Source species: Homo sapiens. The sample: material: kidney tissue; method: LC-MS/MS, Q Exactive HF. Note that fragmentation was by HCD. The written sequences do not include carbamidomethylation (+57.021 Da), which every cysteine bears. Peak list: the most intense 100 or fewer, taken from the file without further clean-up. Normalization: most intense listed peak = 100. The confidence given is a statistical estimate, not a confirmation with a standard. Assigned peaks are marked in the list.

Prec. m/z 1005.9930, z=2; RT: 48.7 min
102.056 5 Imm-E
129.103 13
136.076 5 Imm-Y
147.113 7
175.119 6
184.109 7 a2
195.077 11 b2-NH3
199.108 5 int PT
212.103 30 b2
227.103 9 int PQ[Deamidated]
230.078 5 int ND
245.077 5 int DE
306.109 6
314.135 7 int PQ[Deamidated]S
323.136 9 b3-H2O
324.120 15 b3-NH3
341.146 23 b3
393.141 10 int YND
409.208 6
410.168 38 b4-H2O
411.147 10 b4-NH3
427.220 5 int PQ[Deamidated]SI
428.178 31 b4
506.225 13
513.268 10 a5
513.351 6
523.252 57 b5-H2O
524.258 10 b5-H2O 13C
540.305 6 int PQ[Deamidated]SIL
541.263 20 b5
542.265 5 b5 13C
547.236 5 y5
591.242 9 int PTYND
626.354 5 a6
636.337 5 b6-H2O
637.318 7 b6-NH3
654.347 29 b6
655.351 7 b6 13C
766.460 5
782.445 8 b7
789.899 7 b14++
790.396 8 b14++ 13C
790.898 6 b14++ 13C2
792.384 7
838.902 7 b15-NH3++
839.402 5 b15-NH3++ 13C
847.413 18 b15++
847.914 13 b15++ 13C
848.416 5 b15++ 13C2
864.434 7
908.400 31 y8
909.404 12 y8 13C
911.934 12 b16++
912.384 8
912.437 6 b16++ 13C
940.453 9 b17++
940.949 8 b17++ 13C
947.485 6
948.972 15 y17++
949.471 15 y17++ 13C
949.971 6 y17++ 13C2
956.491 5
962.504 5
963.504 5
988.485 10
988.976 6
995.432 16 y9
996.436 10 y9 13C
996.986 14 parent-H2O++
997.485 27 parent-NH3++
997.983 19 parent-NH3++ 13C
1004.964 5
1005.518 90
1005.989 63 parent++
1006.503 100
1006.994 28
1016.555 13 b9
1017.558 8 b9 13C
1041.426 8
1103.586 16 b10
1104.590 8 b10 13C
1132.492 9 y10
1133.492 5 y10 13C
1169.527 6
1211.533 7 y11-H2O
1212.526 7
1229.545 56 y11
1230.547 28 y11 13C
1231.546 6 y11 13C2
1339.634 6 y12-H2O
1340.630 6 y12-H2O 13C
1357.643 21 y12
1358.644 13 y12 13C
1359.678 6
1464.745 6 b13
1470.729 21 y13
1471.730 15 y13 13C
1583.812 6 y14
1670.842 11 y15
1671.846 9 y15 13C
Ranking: {"NPQ[Deamidated]SILKPHSPTYNDEGL": 0.99}
Mods: deamidation on Q3
Mass error: +1.0 ppm
Backbone bonds with an ion: 15 of 17
Protein match: Ubiquinol-cytochrome c reductase complex assembly factor 1 (UQCC1, Q9NVA1)
Residues: 282-299
Taxon: Homo sapiens
Measured neutral mass: 2009.971 Da